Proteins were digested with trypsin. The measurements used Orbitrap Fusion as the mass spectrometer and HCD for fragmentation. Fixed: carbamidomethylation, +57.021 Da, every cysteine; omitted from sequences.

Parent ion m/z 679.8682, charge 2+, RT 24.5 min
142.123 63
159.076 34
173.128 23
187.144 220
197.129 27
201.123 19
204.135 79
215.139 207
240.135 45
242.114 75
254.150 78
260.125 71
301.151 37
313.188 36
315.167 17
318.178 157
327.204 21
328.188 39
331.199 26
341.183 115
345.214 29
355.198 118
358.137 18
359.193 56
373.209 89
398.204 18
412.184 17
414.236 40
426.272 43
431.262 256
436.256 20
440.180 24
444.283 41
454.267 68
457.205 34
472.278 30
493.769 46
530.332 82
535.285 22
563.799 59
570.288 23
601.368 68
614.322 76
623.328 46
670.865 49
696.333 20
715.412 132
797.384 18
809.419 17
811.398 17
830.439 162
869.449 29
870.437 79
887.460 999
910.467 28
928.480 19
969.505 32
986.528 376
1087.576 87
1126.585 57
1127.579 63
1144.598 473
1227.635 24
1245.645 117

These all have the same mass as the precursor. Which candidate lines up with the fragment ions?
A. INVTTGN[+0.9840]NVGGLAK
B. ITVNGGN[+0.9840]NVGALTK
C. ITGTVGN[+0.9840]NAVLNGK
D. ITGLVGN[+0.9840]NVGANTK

ITGTVGN[+0.9840]NAVLNGK, labeled C. b and y ions with a match: 4 for A, 5 for B, 18 for C and 5 for D.

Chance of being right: 0.95
Labelled peaks:
159.08	TG internal
173.13	TV-28 internal
187.14	a2
197.13	b2-18
201.12	TV internal
204.14	y2
215.14	b2
242.11	TGT-18 internal
254.15	b3-18
260.13	TGT internal
301.15	y3-17
315.17	GTVG internal
318.18	y3
327.20	VLN internal
345.21	a4
355.20	b4-18
358.14	GN[+0.9840]NA internal
359.19	TGTV internal
373.21	b4
414.24	y4-17
431.26	y4
444.28	a5
454.27	b5-18
472.28	b5
493.77	y10^2
530.33	y5
535.29	y11-18^2
563.80	y12-18^2
601.37	y6
614.32	y13-18^2
623.33	y13^2
670.87	precursor-18^2
715.41	y7
811.40	b9-18
830.44	y8
870.44	y9-17
887.46	y9
910.47	b10-18
928.48	b10
969.51	y10-17
986.53	y10
1087.58	y11
1126.59	y12-18
1127.58	y12-17
1144.60	y12
1227.64	y13-18
1245.65	y13